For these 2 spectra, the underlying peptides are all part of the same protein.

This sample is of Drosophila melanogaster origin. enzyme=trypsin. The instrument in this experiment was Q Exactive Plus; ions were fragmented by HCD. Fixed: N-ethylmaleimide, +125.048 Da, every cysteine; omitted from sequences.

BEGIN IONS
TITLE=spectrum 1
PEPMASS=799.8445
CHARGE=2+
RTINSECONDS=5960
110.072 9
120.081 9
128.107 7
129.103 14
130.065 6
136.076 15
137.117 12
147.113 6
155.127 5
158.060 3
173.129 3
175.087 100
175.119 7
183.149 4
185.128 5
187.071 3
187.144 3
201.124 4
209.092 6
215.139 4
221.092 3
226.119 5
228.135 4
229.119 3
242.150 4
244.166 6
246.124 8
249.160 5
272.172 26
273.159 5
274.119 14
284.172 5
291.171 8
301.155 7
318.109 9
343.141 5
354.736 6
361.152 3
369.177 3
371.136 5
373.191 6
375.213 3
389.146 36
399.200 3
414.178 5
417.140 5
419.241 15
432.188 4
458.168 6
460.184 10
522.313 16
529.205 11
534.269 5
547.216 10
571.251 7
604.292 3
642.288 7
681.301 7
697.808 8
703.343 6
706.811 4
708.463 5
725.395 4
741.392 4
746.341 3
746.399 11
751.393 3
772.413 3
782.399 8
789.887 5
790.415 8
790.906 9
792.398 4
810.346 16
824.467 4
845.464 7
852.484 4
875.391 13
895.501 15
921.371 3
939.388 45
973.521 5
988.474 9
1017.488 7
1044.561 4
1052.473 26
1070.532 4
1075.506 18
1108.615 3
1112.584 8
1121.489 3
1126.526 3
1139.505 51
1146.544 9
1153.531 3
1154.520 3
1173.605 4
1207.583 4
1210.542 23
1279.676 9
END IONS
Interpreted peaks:
175.119  y1 +R
272.172  y2 +P
419.241  y3 +F
534.269  y4 +D
681.301  y5 +M[Oxidation]
810.346  y6 +E
939.388  y7 +E
1052.473  y8 +I
1139.505  y9 +S
1210.542  y10 +A
706.811  y11++ +W[Oxidation]
187.071  b2 +AD
389.146  b3 +W[Oxidation]
460.184  b4 +A
547.216  b5 +S
875.391  y7-CH4SO
921.371  y7-H2O
988.474  y8-CH4SO
1075.506  y9-CH4SO
1121.489  y9-H2O
1146.544  y10-CH4SO
697.808  y11-H2O++
371.136  b3-H2O
529.205  b5-H2O
642.288  b6-H2O
361.152  a3
432.188  a4
120.081  imm. F
Rank 1: ADW[Oxidation]ASIEEM[Oxidation]DFPR (prob. 0.90)

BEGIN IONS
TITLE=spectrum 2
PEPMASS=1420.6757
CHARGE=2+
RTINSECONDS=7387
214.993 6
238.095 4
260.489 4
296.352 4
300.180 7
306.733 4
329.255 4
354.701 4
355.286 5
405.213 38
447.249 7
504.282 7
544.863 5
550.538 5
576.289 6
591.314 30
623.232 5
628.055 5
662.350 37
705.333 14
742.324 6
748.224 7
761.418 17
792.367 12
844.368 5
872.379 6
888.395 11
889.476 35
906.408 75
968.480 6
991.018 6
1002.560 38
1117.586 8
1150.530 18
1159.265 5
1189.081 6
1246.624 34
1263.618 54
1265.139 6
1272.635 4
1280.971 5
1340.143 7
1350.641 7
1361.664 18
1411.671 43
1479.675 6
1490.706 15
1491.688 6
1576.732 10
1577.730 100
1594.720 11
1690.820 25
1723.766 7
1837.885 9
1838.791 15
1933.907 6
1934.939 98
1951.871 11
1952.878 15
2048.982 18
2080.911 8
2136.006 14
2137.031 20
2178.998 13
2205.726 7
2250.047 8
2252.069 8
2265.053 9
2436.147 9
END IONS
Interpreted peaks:
405.213  y3 +GYR[Label:13C(6)15N(4)]
504.282  y4 +V
591.314  y5 +S
662.350  y6 +A
761.418  y7 +V
889.476  y8 +Q
1002.560  y9 +I
1117.586  y10 +D
1246.624  y11 +E
1361.664  y12 +D
1490.706  y13 +E
1577.730  y14 +S
1690.820  y15 +I
1837.885  y16 +F
1934.939  y17 +P
2048.982  y18 +N
2136.006  y19 +S
2265.053  y20 +E
300.180  b2 +YK[Label:13C(6)15N(2)]
447.249  b3 +F
576.289  b4 +E
705.333  b5 +E
792.367  b6 +S
906.408  b7 +N
1150.530  b9 +PF
1263.618  b10 +I
1350.641  b11 +S
1479.675  b12 +E
1594.720  b13 +D
1723.766  b14 +E
1838.791  b15 +D
1951.871  b16 +I
2178.998  b18 +QV
2250.047  b19 +A
2436.147  b21 +SV
888.395  b7-H2O
1411.671  parent-H2O++
1952.878  b16 13C
Rank 1: YK[Label:13C(6)15N(2)]FEESNPFISEDEDIQVASVGYR[Label:13C(6)15N(4)] (prob. 0.99)

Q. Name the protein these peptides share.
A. Eukaryotic translation initiation factor 3 subunit D-1 (eIF3d1, Q9VCK0).

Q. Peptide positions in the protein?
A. ADWASIEEMDFPR (172-184), YKFEESNPFISEDEDIQVASVGYR (343-366).

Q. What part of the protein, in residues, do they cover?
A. Coverage by residue: 37 of 560 (7%).